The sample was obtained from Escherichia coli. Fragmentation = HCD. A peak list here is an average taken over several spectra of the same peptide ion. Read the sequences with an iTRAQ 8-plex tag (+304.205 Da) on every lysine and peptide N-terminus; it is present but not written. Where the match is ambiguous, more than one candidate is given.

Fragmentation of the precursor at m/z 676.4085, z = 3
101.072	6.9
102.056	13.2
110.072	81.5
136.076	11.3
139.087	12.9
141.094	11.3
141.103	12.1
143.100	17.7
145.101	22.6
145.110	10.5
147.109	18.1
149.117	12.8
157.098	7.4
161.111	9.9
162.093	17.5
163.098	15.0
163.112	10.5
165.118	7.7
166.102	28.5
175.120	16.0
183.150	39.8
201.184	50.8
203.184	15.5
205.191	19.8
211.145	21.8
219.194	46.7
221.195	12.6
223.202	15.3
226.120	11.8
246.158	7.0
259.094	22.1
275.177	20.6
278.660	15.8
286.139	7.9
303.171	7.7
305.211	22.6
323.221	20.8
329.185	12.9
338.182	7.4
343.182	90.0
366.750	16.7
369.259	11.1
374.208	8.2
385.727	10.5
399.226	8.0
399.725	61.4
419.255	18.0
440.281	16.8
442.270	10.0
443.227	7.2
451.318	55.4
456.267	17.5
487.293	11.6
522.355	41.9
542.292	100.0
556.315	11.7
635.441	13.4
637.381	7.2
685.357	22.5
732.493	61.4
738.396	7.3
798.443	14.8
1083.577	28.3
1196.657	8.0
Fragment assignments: 451.318: y1 | 522.355: y2 | 635.441: y3 | 732.493: y4 | 366.750: y4++ | 419.255: b1 | 556.315: b2 | 278.660: b2++ | 685.357: b3 | 343.182: b3++ | 798.443: b4 | 399.725: b4++ | 456.267: b5++ | 1083.577: b7 | 542.292: b7++ | 1196.657: b8 | 183.150: int. PL-CO | 211.145: int. PL | 286.139: int. IGD | 399.226: int. IIGD | 102.056: immonium E | 110.072: immonium H | 305.211: tag ion
First choice: NHEIIGDIVPLAK - 99%
Chemical formula: C78[13C]14H155N23[15N]2O25 | Share of listed intensity explained: 56% | Backbone bonds with an ion: 11 of 12 | Protein: Imidazole glycerol phosphate synthase subunit HisF (hisF, P60664) | Protein positions: 25-37 | Organism: Escherichia coli | Order not fixed by the main ion series: G6-D7